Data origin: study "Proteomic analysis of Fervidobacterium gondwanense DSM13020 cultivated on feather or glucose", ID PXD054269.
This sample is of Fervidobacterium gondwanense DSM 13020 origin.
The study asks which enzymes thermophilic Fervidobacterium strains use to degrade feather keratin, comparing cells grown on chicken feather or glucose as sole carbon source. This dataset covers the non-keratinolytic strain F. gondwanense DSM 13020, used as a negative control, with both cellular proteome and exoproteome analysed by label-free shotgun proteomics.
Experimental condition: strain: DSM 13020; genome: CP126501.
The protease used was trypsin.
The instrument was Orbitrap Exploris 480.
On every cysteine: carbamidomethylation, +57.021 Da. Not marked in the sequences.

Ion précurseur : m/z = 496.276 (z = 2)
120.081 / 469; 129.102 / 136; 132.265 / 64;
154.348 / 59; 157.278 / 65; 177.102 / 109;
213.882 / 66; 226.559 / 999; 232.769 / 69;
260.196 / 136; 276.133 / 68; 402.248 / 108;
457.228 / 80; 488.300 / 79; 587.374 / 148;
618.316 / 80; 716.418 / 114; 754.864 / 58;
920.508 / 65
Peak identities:
- y2 +LK, 260.20
- y5 +VVE, 587.37
- y6 +E, 716.42
- y8 +GF, 920.51
- b3 +AGF, 276.13
- y1-H2O, 129.10
- internal-EVVE, 457.23
- F immonium, 120.08
Best match: AGFEVVELK
Confidence: firm
Not ruled out: none in contention
Chemical formula: C46H74N10O14; Explained intensity: 41%; Backbone bonds with an ion: 4 of 8; Protein match: Probable glycine dehydrogenase (decarboxylating) subunit 2 (gcvPB, A0A1M7SHY2); Order taken from the database: G2-F3, V5-E7, L8-K9